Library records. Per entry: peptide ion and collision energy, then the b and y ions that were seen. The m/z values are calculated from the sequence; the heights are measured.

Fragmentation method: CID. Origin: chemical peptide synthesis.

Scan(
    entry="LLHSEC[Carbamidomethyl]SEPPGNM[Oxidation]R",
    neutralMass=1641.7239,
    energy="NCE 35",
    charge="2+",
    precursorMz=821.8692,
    peaks={322.154: (1, "y2+"), 364.234: (7, "b3+"), 408.687: (1, "y7++"), 414.189: (1, "b7++"), 436.197: (2, "y3+"), 451.266: (3, "b4+"), 452.203: (1, "y8++"), 493.219: (2, "y4+"), 527.237: (1, "b9++"), 575.763: (1, "b10++"), 580.309: (6, "b5+"), 590.271: (6, "y5+"), 596.740: (1, "y10++"), 640.256: (1, "y11++"), 661.296: (1, "b12++"), 687.324: (100, "y6+"), 708.785: (55, "y12++"), 740.340: (7, "b6+"), 765.327: (2, "y13++"), 816.367: (1, "y7+"), 827.372: (2, "b7+"), 903.399: (8, "y8+"), 956.414: (73, "b8+"), 1053.467: (7, "b9+"), 1063.430: (12, "y9+"), 1150.520: (2, "b10+"), 1192.472: (8, "y10+"), 1207.541: (3, "b11+"), 1279.504: (20, "y11+"), 1321.584: (1, "b12+"), 1416.563: (1, "y12+"), 1468.620: (1, "b13+")}
)

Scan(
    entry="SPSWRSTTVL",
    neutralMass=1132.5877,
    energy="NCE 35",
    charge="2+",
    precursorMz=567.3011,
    peaks={185.092: (2, "b2+"), 231.170: (7, "y2+"), 272.124: (5, "b3+"), 307.656: (1, "b5++"), 332.218: (1, "y3+"), 338.703: (1, "y6++"), 351.172: (1, "b6++"), 433.266: (2, "y4+"), 452.220: (12, "b8++"), 458.203: (7, "b4+"), 475.259: (7, "y8++"), 501.754: (100, "b9++"), 520.298: (1, "y5+"), 523.785: (14, "y9++"), 614.305: (7, "b5+"), 676.399: (14, "y6+"), 701.337: (4, "b6+"), 802.384: (5, "b7+"), 862.478: (7, "y7+"), 903.432: (16, "b8+"), 949.510: (4, "y8+"), 1002.500: (12, "b9+"), 1046.563: (1, "y9+")}
)

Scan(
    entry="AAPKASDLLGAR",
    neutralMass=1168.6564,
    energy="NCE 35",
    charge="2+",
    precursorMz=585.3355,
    peaks={175.119: (1, "y1+"), 240.134: (1, "b3+"), 246.156: (1, "y2+"), 303.178: (2, "y3+"), 321.166: (1, "b7++"), 366.206: (1, "y7++"), 368.229: (1, "b4+"), 377.708: (1, "b8++"), 416.262: (1, "y4+"), 434.250: (1, "b9++"), 439.266: (2, "b5+"), 465.772: (3, "y9++"), 498.280: (1, "b11++"), 514.298: (100, "y10++"), 526.298: (1, "b6+"), 529.346: (9, "y5+"), 549.817: (4, "y11++"), 641.325: (4, "b7+"), 644.373: (2, "y6+"), 731.405: (9, "y7+"), 754.409: (1, "b8+"), 802.442: (20, "y8+"), 867.493: (1, "b9+"), 924.515: (1, "b10+"), 930.537: (2, "y9+"), 995.552: (1, "b11+"), 1027.589: (2, "y10+")}
)

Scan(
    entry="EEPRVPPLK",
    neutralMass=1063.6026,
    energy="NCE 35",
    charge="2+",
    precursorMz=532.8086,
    peaks={259.092: (2, "b2+"), 260.197: (1, "y2+"), 306.161: (1, "b5++"), 354.687: (4, "b6++"), 356.145: (1, "b3+"), 357.250: (3, "y3+"), 403.214: (3, "b7++"), 403.766: (100, "y7++"), 454.302: (13, "y4+"), 459.756: (8, "b8++"), 468.287: (18, "y8++"), 512.246: (3, "b4+"), 553.371: (3, "y5+"), 611.315: (10, "b5+"), 708.367: (3, "b6+"), 709.472: (1, "y6+"), 805.420: (1, "b7+"), 806.525: (19, "y7+"), 918.504: (25, "b8+"), 935.567: (1, "y8+")}
)

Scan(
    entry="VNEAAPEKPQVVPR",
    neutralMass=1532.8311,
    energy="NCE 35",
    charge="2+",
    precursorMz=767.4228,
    peaks={272.172: (7, "y2+"), 343.161: (4, "b3+"), 371.240: (6, "y3+"), 412.261: (2, "y7++"), 414.198: (4, "b4+"), 420.217: (1, "b8++"), 470.309: (2, "y4+"), 485.235: (6, "b5+"), 525.309: (17, "y9++"), 532.772: (1, "b10++"), 560.827: (9, "y10++"), 582.288: (1, "b6+"), 582.306: (1, "b11++"), 596.346: (9, "y11++"), 598.367: (3, "y5+"), 631.841: (2, "b12++"), 660.867: (17, "y12++"), 680.367: (4, "b13++"), 695.420: (47, "y6+"), 711.331: (11, "b7+"), 717.889: (10, "y13++"), 823.515: (20, "y7+"), 839.426: (10, "b8+"), 936.479: (1, "b9+"), 952.557: (4, "y8+"), 1049.610: (100, "y9+"), 1064.537: (2, "b10+"), 1120.647: (15, "y10+"), 1163.605: (4, "b11+"), 1191.684: (5, "y11+"), 1262.674: (7, "b12+"), 1320.727: (2, "y12+"), 1359.727: (2, "b13+")}
)

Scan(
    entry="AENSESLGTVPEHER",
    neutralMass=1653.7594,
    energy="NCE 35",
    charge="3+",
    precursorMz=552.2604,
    peaks={175.119: (1, "y1+"), 201.087: (9, "b2+"), 221.114: (1, "y3++"), 304.162: (1, "y2+"), 315.130: (2, "b3+"), 334.162: (7, "y5++"), 383.696: (2, "y6++"), 402.162: (1, "b4+"), 434.220: (1, "y7++"), 441.220: (1, "y3+"), 462.730: (6, "y8++"), 519.272: (3, "y9++"), 531.205: (3, "b5+"), 562.788: (8, "y10++"), 570.263: (1, "y4+"), 618.237: (2, "b6+"), 627.310: (9, "y11++"), 667.316: (14, "y5+"), 670.826: (19, "y12++"), 676.310: (1, "b13++"), 727.847: (100, "y13++"), 731.321: (1, "b7+"), 740.831: (1, "b14++"), 766.384: (1, "y6+"), 788.342: (1, "b8+"), 792.368: (3, "y14++"), 867.432: (1, "y7+"), 889.390: (1, "b9+"), 924.453: (1, "y8+"), 988.458: (1, "b10+"), 1037.537: (1, "y9+"), 1124.569: (1, "y10+"), 1253.612: (1, "y11+")}
)